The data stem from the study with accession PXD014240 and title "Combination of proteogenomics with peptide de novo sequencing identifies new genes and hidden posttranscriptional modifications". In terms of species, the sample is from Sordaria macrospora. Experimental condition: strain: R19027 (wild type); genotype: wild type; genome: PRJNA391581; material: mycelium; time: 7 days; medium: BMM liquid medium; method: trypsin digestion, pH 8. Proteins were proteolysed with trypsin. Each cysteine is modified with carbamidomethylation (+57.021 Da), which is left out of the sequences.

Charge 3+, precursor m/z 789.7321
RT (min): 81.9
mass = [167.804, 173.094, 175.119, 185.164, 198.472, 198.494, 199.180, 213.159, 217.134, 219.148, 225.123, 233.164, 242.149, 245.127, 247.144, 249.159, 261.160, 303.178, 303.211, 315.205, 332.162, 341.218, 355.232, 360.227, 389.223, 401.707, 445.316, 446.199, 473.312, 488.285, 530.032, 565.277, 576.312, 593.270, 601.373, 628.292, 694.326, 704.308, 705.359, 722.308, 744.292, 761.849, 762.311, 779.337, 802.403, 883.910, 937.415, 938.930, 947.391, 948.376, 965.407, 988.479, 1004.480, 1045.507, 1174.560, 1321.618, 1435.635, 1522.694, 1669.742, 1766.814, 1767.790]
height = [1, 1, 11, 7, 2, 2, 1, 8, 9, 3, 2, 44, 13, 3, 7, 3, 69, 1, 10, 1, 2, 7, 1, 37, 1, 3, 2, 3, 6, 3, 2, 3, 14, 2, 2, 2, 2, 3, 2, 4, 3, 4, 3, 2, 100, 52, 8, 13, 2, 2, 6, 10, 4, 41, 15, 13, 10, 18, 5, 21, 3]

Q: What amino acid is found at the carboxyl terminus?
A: R, that is, arginine.

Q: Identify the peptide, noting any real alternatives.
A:
1) IFVLQPFSNFEGWPEGSEKR (high, 99%)

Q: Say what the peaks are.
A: 802.403 is y7, 261.160 is b2, 883.910 is y15^2, 233.164 is a2, 1045.507 is y9, 360.227 is b3, 1766.814 is y15, 1522.694 is y13, 1174.560 is y10, 576.312 is y5, 938.930 is y16-18^2, 1321.618 is y11, 242.149 is internal LQ, 175.119 is y1, 303.211 is y2, 988.479 is y8, 217.134 is internal PF-28, 213.159 is internal VL, 247.144 is internal FV, 341.218 is internal VLQ, 185.164 is internal VL-28, 473.312 is b4, 1669.742 is y14, 761.849 is y13^2, 1004.480 is y17^2, 401.707 is y7^2, 219.148 is internal FV-28, 245.127 is internal PF, 488.285 is internal FVLQ, 705.359 is y6, 593.270 is internal PFSNF, 332.162 is internal PFS, 445.316 is a4, 628.292 is internal PEGSEK, 601.373 is b5